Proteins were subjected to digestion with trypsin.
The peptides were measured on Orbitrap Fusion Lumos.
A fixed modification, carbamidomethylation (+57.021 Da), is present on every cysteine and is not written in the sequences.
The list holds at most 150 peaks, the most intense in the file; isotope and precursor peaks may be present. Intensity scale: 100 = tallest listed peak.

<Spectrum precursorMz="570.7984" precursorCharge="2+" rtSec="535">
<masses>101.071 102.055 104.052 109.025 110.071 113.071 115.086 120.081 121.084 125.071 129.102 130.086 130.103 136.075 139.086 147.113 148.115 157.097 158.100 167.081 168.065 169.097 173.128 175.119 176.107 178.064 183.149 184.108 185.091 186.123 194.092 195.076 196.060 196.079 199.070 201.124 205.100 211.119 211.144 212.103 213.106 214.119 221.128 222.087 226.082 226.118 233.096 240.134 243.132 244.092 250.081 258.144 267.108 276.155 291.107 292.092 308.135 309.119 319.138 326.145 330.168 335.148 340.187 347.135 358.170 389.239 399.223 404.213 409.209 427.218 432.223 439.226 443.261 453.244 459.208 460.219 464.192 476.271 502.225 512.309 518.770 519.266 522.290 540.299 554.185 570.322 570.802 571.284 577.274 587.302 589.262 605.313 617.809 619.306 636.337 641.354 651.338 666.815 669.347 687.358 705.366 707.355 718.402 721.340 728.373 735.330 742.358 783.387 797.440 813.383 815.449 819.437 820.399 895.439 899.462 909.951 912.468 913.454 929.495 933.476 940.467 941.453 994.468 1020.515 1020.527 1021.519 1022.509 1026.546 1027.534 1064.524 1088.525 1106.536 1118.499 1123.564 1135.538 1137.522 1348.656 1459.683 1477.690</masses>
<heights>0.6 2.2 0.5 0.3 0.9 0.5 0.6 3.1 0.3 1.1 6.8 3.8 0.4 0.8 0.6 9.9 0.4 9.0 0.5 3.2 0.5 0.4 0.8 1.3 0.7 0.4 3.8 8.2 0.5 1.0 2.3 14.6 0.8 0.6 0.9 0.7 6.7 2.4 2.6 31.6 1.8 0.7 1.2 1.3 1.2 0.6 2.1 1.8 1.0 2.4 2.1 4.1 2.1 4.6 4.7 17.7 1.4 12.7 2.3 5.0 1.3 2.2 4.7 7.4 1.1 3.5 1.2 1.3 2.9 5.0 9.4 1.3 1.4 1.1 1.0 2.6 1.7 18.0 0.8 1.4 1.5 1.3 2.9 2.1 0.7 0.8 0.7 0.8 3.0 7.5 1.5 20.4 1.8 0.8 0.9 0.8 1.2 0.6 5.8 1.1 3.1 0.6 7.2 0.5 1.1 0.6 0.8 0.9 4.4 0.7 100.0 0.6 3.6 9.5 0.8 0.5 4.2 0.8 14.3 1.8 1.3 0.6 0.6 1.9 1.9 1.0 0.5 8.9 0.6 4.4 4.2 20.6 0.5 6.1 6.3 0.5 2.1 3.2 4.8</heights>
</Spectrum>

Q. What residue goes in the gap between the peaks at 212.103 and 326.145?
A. The gap equals 114.042 and corresponds to asparagine (N), which has a residue mass of 114.043.

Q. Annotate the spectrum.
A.
  147.113 y1
  276.155 y2
  389.239 y3
  476.271 y4
  605.313 y5
  718.402 y6
  815.449 y7
  929.495 y8
  1026.546 y9
  212.103 b2
  326.145 b3
  129.102 y1-18
  130.086 y1-17
  258.144 y2-18
  587.302 y5-18
  797.440 y7-18
  399.223 y7-18^2+
  912.468 y8-17
  194.092 b2-18
  195.076 b2-17
  308.135 b3-18
  309.119 b3-17
  735.330 b7-17
  184.108 a2
  570.802 parent^2+
  173.128 int(SL-28)
  183.149 int(PI-28)
  201.124 int(SL)
  211.144 int(PI)
  243.132 int(IE)
  330.168 int(IES)
  340.187 int(PIE)
  427.218 int(PIES)
  459.208 int(ESLE)
  540.299 int(PIESL)
  669.347 int(PIESLE)
  102.055 imm(E)
  148.115 y1 isotope
  196.079 b2-17 isotope
  213.106 b2 isotope

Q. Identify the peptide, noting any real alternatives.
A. NPNPIESLEK
Confidence: 99%
Probable co-eluting peptide: TMENVDSLDKLECR (3+, m/z 570.60): y1 175.119, b2 233.096, y2 335.148, y3 464.192, y4 577.274, y5 705.366, y6 820.399, y7 933.476, y8 1020.515, y9 1135.538, y11 1348.656, y12 1477.690